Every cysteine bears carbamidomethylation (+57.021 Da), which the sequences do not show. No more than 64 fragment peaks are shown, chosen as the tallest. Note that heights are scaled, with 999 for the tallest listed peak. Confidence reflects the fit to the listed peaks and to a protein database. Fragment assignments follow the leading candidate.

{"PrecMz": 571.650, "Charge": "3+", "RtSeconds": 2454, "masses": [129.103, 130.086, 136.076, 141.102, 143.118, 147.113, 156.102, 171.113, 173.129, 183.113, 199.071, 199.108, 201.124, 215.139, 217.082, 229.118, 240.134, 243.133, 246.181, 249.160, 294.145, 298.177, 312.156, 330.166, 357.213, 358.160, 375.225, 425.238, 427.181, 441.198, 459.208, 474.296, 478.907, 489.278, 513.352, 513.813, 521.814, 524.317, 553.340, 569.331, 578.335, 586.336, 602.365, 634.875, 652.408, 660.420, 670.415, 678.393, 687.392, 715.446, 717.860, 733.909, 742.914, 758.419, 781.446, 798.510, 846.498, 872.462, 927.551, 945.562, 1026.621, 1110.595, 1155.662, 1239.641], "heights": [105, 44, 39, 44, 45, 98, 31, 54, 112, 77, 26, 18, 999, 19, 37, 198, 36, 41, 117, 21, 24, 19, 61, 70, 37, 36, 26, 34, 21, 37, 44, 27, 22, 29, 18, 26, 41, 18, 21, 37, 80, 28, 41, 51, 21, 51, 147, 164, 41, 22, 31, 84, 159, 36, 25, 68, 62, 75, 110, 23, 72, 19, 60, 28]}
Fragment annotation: {"147.113": "y1", "246.181": "y2", "375.225": "y3", "474.296": "y4", "670.415": "y6", "798.510": "y7", "927.551": "y8", "1026.621": "y9", "513.813": "y9(2+)", "1155.662": "y10", "578.335": "y10(2+)", "634.875": "y11(2+)", "678.393": "y12(2+)", "742.914": "y13(2+)", "229.118": "b2", "358.160": "b3", "1239.641": "b11", "129.103": "y1-H2O", "130.086": "y1-NH3", "357.213": "y3-H2O", "652.408": "y6-H2O", "569.331": "y10-H2O(2+)", "733.909": "y13-H2O(2+)", "427.181": "b4-H2O", "201.124": "a2", "330.166": "a3", "199.071": "ES-H2O internal", "215.139": "LE-CO internal", "217.082": "ES internal", "243.133": "LE internal", "425.238": "PVVE internal", "459.208": "ESIE internal"}
Proposed peptide: DLESIEVEKPVVEVK (near certain, 99%)
PTMs: none | Chemical formula: C76H129N17O27 | Calculated mass: 1711.9244 Da | Intensity explained: 72% | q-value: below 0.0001 | Protein match: Trigger factor (tig, Q7N0L2) | Position in protein: 119-133 | Organism: Photorhabdus laumondii | Measured neutral mass: 1711.928 Da | Residues the ladder does not order: D1-L2, P10-V11
Further peaks fit a co-eluting peptide: TPVWFIKPR, charge 2, m/z 572.34; its peaks: b2 199.108, b3 298.177, y4 513.352, y5 660.420, y6 846.498, y7 945.562

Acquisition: Source organism: Photorhabdus laumondii. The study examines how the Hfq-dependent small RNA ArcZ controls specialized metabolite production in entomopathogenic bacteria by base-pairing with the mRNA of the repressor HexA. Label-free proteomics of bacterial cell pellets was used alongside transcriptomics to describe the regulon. The protease used was trypsin. The instrument used was Q Exactive.